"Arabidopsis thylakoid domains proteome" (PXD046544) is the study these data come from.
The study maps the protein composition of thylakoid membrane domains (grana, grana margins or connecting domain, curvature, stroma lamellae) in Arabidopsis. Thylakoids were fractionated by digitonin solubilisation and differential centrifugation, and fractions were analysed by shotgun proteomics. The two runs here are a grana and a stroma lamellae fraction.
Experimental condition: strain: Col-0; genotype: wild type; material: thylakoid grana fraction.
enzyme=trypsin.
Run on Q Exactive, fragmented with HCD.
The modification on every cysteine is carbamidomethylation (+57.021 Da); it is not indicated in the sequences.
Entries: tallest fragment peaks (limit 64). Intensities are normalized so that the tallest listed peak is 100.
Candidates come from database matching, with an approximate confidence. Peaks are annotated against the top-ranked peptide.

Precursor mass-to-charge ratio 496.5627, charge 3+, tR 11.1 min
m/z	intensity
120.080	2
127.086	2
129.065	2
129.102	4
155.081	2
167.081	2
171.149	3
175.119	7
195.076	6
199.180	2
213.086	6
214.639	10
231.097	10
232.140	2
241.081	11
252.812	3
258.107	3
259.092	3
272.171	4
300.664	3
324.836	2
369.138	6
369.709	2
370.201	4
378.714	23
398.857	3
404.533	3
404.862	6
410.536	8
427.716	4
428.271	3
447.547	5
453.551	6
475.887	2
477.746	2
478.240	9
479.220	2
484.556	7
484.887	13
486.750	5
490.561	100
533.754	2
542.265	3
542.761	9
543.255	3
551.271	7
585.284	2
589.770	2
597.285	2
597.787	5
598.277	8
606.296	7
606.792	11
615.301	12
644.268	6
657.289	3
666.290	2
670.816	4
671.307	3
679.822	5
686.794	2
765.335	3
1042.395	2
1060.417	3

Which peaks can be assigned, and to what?
y1 175.119
y2 272.171
y3 428.271
y3++ 214.639
y5++ 300.664
y6++ 378.714
y8++ 486.750
y9++ 551.271
y10++ 615.301
y10+++ 410.536
y11++ 679.822
y11+++ 453.551
b2 259.092
b9 1060.417
b11++ 657.289
y6-H2O++ 369.709
y6-NH3++ 370.201
y7-NH3++ 427.716
y8-H2O++ 477.746
y8-NH3++ 478.240
y9-H2O++ 542.265
y9-NH3++ 542.761
y10-H2O++ 606.296
y10-NH3++ 606.792
y11-H2O++ 670.816
y11-NH3++ 671.307
b2-H2O 241.081
b3-H2O 369.138
b9-H2O 1042.395
a2 231.097
precursor-H2O+++ 490.561
internal EQ 258.107

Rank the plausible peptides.
#1 EEQETDRGDRPR, strong